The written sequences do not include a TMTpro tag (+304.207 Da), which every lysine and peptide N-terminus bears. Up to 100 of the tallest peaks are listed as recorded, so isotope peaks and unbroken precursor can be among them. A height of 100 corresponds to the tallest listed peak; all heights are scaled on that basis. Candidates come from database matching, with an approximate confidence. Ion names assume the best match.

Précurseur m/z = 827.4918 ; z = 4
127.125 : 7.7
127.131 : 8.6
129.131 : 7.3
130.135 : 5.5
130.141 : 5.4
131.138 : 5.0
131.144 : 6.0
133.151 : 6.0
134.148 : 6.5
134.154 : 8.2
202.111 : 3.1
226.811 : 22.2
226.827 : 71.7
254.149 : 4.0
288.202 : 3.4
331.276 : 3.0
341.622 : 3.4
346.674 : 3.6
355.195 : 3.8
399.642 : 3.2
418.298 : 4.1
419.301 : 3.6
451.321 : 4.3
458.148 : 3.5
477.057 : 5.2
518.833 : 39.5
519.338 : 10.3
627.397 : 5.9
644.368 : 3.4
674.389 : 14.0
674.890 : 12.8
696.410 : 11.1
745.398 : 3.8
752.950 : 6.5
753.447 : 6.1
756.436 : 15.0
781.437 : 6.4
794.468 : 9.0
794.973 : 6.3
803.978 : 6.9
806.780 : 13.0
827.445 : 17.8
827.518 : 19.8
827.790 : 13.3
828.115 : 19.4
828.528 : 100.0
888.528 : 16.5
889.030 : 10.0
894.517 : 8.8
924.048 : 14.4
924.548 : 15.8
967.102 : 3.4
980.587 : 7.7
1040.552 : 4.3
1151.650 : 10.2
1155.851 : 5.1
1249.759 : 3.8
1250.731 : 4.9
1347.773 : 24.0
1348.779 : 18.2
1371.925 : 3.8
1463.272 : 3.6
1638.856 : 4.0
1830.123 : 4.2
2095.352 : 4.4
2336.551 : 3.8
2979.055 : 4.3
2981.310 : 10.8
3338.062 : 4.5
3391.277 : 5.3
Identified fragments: 127.125 reporter ion, 127.131 reporter ion, 129.131 reporter ion, 130.135 reporter ion, 130.141 reporter ion, 131.138 reporter ion, 131.144 reporter ion, 133.151 reporter ion, 134.148 reporter ion, 134.154 reporter ion, 254.149 int PVG, 288.202 y2+, 355.195 int PVGT, 518.833 b4++, 519.338 b4++ 13C, 644.368 y5+, 674.389 y12++, 674.890 y12++ 13C, 696.410 b8++, 752.950 b9++, 753.447 b9++ 13C, 781.437 y6+, 794.468 b10-H2O++, 794.973 b10-H2O++ 13C, 888.528 b12++, 889.030 b12++ 13C, 894.517 y7+, 924.048 b13++, 924.548 b13++ 13C, 980.587 b14++, 1151.650 y10+, 1250.731 y11+, 1347.773 y12+, 1348.779 y12+ 13C
Call: ADIKPGNSLTLGAIPVGTVIHNIELR
Estimated probability: 0.90
Mass error: +1.8 ppm; Backbone bonds with an ion: 12 of 25; Source protein: Large ribosomal subunit protein uL2 (rplB, Q6MJ17); Protein's organism: Bdellovibrio bacteriovorus; Measured neutral mass: 3305.938 Da

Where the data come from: Proteins were subjected to digestion with trypsin. Spectrometer: Orbitrap Fusion Lumos.